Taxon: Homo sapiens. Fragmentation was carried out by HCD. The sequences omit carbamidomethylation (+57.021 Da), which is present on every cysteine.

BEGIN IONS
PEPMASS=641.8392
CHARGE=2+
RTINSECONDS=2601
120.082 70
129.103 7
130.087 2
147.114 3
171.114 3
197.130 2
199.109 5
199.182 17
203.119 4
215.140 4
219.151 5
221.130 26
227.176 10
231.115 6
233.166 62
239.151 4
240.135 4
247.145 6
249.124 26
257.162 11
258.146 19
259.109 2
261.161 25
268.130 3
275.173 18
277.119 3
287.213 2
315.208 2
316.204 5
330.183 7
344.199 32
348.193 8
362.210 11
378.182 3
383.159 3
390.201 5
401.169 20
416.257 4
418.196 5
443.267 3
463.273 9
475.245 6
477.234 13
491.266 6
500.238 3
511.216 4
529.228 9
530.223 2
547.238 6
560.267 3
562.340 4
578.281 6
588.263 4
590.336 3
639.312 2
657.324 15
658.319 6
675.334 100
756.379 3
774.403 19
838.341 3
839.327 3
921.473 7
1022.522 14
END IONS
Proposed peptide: FLTFVPTSDQK
Match probability: 0.99
Competing matches: n/a
Chemical formula: C60H91N13O18; Share of listed intensity explained: 81%; Protein match: Protein-arginine deiminase type-1 (PADI1, Q9ULC6); Position in protein: 476-486; Protein's organism: Homo sapiens
Identified fragments: immonium F at 120.082, y1-18 at 129.103, y1-17 at 130.087, y1 at 147.114, internal PT-28 at 171.114, internal VP at 197.130, internal PT at 199.109, internal LT at 215.140, internal FV-28 at 219.151, internal TF-28 at 221.130, internal TF-18 at 231.115, a2 at 233.166, internal FV at 247.145, internal TF at 249.124, y2-18 at 257.162, y2-17 at 258.146, b2 at 261.161, y2 at 275.173, internal TFV-18 at 330.183, b3-18 at 344.199, internal TFV at 348.193, b3 at 362.210, y3 at 390.201, internal PTSD at 401.169, y4 at 477.234, b4-18 at 491.266, internal PTSDQ at 529.228, y5-18 at 560.267, y5 at 578.281, b5-18 at 590.336, y6-18 at 657.324, y6 at 675.334, y7 at 774.403, y8 at 921.473, y9 at 1022.522